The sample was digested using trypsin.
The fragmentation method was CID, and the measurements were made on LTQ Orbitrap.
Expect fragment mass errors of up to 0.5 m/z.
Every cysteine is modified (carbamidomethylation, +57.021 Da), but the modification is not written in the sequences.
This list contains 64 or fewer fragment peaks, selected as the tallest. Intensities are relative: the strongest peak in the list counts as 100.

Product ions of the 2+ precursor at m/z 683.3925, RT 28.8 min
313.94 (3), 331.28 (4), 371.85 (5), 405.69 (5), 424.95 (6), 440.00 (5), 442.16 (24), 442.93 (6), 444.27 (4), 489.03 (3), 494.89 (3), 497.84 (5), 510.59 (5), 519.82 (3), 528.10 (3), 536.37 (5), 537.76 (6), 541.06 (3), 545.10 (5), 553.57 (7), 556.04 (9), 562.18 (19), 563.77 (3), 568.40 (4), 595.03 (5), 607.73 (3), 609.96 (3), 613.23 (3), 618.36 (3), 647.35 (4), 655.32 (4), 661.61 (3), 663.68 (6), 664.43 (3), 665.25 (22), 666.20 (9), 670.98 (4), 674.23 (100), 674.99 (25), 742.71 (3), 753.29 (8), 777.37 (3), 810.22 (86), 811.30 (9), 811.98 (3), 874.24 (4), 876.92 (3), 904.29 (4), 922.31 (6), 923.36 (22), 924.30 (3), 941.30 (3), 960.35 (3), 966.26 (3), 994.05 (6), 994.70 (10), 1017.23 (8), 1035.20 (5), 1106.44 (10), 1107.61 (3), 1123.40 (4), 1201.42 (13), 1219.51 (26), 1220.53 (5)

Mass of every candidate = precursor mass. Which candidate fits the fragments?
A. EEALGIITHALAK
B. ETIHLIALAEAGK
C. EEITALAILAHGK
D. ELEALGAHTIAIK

Choose D, ELEALGAHTIAIK. Matched b and y ions by option: 9 for A, 4 for B, 6 for C and 21 for D.

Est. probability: 99%
Fragment ions: 313.94: y3-NH3+, 371.85: b3+, 424.95: b4-H2O+, 444.27: y4+, 545.10: y5+, 556.04: b5+, 562.18: y11++, 595.03: b6-H2O+, 613.23: b6+, 665.25: y6-NH3+, 674.23: precursor-H2O++, 753.29: y7+, 810.22: y8+, 811.30: y8+ isotope, 904.29: b9-H2O+, 922.31: b9+, 923.36: y9+, 924.30: y9+ isotope, 994.70: y10+, 1017.23: b10-H2O+, 1106.44: b11+, 1107.61: b11+ isotope, 1123.40: y11+, 1201.42: b12-H2O+, 1219.51: b12+, 1220.53: b12+ isotope